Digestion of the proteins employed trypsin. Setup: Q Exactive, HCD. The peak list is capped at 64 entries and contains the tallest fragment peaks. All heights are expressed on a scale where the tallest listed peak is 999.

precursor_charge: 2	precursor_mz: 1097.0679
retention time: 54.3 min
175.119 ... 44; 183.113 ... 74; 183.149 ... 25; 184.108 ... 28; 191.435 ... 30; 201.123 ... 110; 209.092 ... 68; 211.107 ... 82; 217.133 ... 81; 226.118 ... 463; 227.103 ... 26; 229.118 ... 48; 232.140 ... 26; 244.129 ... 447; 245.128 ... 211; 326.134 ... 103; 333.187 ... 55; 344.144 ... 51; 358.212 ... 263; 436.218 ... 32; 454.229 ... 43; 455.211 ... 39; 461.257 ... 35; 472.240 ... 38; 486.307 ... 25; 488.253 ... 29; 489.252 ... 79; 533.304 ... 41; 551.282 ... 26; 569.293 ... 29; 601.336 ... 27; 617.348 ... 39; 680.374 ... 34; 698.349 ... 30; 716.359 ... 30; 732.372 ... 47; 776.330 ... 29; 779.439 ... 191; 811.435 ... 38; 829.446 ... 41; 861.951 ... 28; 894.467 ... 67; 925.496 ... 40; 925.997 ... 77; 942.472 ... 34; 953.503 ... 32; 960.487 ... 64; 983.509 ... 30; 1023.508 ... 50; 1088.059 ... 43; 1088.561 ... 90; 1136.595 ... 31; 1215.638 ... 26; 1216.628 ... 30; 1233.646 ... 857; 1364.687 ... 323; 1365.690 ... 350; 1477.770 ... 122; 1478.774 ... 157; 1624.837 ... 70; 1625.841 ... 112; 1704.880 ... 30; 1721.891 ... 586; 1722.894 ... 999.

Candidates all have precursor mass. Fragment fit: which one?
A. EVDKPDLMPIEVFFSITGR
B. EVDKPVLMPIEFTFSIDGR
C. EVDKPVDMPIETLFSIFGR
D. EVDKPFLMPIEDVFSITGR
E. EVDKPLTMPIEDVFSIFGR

The answer is D.

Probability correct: 99%
Explained peaks: 175.119 is y1 | 201.123 is a2 | 211.107 is b2-H2O | 217.133 is internal PF-CO | 229.118 is b2 | 232.140 is y2 | 244.129 is internal DK | 245.128 is internal PF | 326.134 is b3-H2O | 333.187 is y3 | 344.144 is b3 | 358.212 is internal PFL | 454.229 is b4-H2O | 455.211 is b4-NH3 | 472.240 is b4 | 486.307 is internal KPFL | 488.253 is internal DKPF | 489.252 is internal PFLM | 533.304 is y5 | 551.282 is b5-H2O | 569.293 is b5 | 680.374 is y6 | 698.349 is b6-H2O | 716.359 is b6 | 779.439 is y7 | 811.435 is b7-H2O | 829.446 is b7 | 894.467 is y8 | 925.496 is y16(2+) | 925.997 is y16(2+) isotope | 942.472 is b8-H2O | 960.487 is b8 | 1023.508 is y9 | 1088.059 is prec-H2O(2+) | 1088.561 is prec-NH3(2+) | 1136.595 is y10 | 1215.638 is y11-H2O | 1216.628 is y11-NH3 | 1233.646 is y11 | 1364.687 is y12 | 1365.690 is y12 isotope | 1477.770 is y13 | 1478.774 is y13 isotope | 1624.837 is y14 | 1625.841 is y14 isotope | 1704.880 is y15-NH3 | 1721.891 is y15 | 1722.894 is y15 isotope